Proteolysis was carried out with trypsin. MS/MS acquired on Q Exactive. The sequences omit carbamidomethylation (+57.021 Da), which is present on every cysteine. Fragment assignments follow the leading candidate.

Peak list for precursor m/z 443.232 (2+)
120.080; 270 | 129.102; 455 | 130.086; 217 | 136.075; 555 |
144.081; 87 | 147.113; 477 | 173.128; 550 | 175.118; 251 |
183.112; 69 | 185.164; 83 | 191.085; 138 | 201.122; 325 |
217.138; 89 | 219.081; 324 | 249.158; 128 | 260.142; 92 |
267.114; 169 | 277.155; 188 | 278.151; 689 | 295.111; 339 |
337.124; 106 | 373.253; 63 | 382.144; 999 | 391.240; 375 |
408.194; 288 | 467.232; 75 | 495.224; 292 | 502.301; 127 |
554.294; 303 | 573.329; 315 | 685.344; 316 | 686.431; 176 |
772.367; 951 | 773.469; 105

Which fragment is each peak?
129.102 [y1-H2O]; 130.086 [y1-NH3]; 136.075 [Y immonium]; 147.113 [y1]; 173.128 [a2]; 183.112 [b2-H2O]; 201.122 [b2]; 249.158 [int. YL-CO]; 260.142 [y2-H2O]; 267.114 [int. MY-CO]; 277.155 [int. YL]; 278.151 [y2]; 295.111 [int. MY]; 382.144 [int. SMY]; 391.240 [y3]; 408.194 [int. MYL]; 467.232 [a4]; 495.224 [b4]; 554.294 [y4]; 685.344 [y5]; 772.367 [y6]

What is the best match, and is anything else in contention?
ISMYLMK
Conf.: near certain